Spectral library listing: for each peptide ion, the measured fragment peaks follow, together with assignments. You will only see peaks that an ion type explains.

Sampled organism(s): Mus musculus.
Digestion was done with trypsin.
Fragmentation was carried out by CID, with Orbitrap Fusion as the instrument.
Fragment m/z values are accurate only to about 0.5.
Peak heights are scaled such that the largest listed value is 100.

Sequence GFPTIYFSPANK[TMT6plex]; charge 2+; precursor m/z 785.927
376.39 ... 16 = y1
473.41 ... 7 = y2-NH3
488.38 ... 5 = a5
490.48 ... 6 = y2
498.34 ... 26 = b5-H2O
499.36 ... 5 = b5-H2O iso1
516.38 ... 19 = b5
517.55 ... 5 = b5 iso1
651.37 ... 7 = a6
658.43 ... 82 = y4
659.48 ... 19 = y4 iso1
661.32 ... 11 = b6-H2O
684.01 ... 100 = y10^2
745.43 ... 68 = y5
746.53 ... 19 = y5 iso1
777.33 ... 63 = precursor-H2O^2
808.36 ... 13 = b7-H2O
826.35 ... 32 = b7
827.38 ... 8 = b7 iso1
892.41 ... 42 = y6
893.46 ... 18 = y6 iso1
895.34 ... 13 = b8-H2O
896.38 ... 9 = b8-H2O iso1
913.43 ... 34 = b8
914.49 ... 14 = b8 iso1
1055.47 ... 54 = y7
1056.49 ... 28 = y7 iso1
Match confidence: near certain

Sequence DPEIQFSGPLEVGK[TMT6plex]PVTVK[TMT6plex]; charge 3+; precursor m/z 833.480
342.22 ... 17 = b3
376.37 ... 6 = y1
455.27 ... 16 = b4
456.28 ... 4 = b4 iso1
475.34 ... 3 = y2
565.73 ... 11 = y6^2
576.41 ... 8 = y3
583.23 ... 15 = b5
594.13 ... 34 = y7^2
643.38 ... 10 = y8^2
707.98 ... 7 = y9^2
730.28 ... 23 = b6
731.38 ... 10 = b6 iso1
772.47 ... 70 = y5
773.51 ... 31 = y5 iso1
812.88 ... 18 = y11^2
817.23 ... 20 = b7
818.40 ... 7 = b7 iso1
841.99 ... 77 = y12^2
864.34 ... 100 = b14^2
874.30 ... 5 = b8
885.43 ... 81 = y13^2
959.08 ... 72 = y14^2
962.23 ... 7 = b16^2
1022.44 ... 34 = y15^2
1062.19 ... 3 = b18^2
1213.48 ... 4 = b11
Match confidence: near certain

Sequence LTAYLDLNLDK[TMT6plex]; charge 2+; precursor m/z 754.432
376.44 ... 79 = y1
491.38 ... 89 = y2
492.47 ... 19 = y2 iso1
562.35 ... 18 = b5
604.46 ... 61 = y3
647.63 ... 29 = y9^2
659.34 ... 20 = b6-H2O
677.29 ... 29 = b6
718.47 ... 99 = y4
719.47 ... 21 = y4 iso1
745.48 ... 92 = precursor-H2O^2
772.38 ... 24 = b7-H2O
790.40 ... 33 = b7
831.41 ... 100 = y5
904.34 ... 21 = b8
946.51 ... 57 = y6
947.61 ... 35 = y6 iso1
1000.44 ... 24 = b9-NH3
1017.58 ... 53 = b9
1018.61 ... 15 = b9 iso1
1059.48 ... 30 = y7
Match confidence: near certain

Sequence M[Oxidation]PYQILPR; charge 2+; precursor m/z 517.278
245.28 ... 5 = b2
272.35 ... 21 = y2
385.35 ... 20 = y3
386.33 ... 5 = y3 iso1
390.34 ... 5 = b3-H2O
408.27 ... 5 = b3
498.39 ... 20 = y4
508.58 ... 100 = precursor-H2O^2
536.38 ... 4 = b4
626.40 ... 14 = y5
627.40 ... 6 = y5 iso1
762.37 ... 8 = b6
789.67 ... 19 = y6
886.45 ... 3 = y7
Match confidence: near certain